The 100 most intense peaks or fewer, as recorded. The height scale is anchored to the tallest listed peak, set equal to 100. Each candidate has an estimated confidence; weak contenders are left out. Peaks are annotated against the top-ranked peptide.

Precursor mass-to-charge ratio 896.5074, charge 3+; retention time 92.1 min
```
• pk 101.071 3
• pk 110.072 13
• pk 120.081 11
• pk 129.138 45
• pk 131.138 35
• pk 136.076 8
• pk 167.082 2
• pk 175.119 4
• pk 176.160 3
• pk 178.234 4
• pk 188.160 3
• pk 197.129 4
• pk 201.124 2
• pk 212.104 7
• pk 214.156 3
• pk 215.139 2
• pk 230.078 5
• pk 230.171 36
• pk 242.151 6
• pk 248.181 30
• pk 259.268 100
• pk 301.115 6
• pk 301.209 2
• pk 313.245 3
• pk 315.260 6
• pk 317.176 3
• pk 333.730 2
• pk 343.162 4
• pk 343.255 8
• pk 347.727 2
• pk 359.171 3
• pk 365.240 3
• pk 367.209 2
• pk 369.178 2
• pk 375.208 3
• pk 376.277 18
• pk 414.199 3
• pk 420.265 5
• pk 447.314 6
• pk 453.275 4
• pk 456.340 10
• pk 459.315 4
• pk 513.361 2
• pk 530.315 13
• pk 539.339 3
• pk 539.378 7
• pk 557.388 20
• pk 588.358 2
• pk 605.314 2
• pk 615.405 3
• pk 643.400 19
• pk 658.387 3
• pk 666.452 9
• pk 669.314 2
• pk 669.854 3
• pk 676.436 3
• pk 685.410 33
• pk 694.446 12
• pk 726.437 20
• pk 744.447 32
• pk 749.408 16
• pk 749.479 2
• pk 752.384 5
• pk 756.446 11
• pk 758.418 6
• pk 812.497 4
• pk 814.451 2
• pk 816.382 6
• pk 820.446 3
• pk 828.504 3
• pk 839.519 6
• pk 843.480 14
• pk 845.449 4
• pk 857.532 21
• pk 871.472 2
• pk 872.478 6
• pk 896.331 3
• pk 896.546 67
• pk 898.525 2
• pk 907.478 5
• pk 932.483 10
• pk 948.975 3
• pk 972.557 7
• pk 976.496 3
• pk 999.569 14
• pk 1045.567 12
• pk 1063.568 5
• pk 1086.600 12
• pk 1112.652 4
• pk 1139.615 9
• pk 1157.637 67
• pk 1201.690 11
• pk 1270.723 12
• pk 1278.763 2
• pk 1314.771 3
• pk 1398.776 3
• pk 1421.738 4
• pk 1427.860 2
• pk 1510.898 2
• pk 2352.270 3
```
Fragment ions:
* 749.408 = y4+
* 375.208 = y4++
* 820.446 = y5+ +A
* 907.478 = y6+ +S
* 1063.568 = y8+ +GV
* 301.209 = b1+ +(tmt)-A
* 530.315 = b3+ +TQ
* 643.400 = b4+ +I
* 744.447 = b5+ +T
* 857.532 = b6+ +L
* 972.557 = b7+ +N(deam)
* 1086.600 = b8+ +N
* 1157.637 = b9+ +A
* 1270.723 = b10+ +L
* 1398.776 = b11+ +Q
* 459.315 = y2-CH4SO+
* 588.358 = y3-CH4SO+
* 685.410 = y4-CH4SO+
* 756.446 = y5-CH4SO+
* 843.480 = y6-CH4SO+
* 999.569 = y8-CH4SO+
* 1045.567 = y8-H2O+
* 1112.652 = y9-CH4SO+
* 726.437 = b5-H2O+
* 839.519 = b6-H2O+
* 615.405 = a4+
* 301.115 = internal-N(deam)NA
* 343.162 = internal-LN(deam)N
* 414.199 = internal-LN(deam)NA
* 101.071 = imm Q
* 230.171 = tag ion
* 129.138 = reporter ion
* 131.138 = reporter ion
Shortlist:
1) (tmt)-ATQITLN(deam)NALQLIGVSAPEK(tmt)M(ox) (confidence 0.90)
Calculated monoisotopic mass: 2686.4981 Da
Explained intensity: 48%
Cleavages seen: 14 of 20
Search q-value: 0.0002
Source protein: Arginine--tRNA ligase (argS, P46906)
Position in protein: 536-556
Order taken from the database: T2-Q3, G14-V15, P18-M21

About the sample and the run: The sample was sourced from Bacillus subtilis PY79. Recorded for this sample: strain: PY79; material: mature spores; extract: high pH reversed-phase peptide fraction; fraction: 6. Protease used: trypsin. The mass spectrometer was Orbitrap Fusion.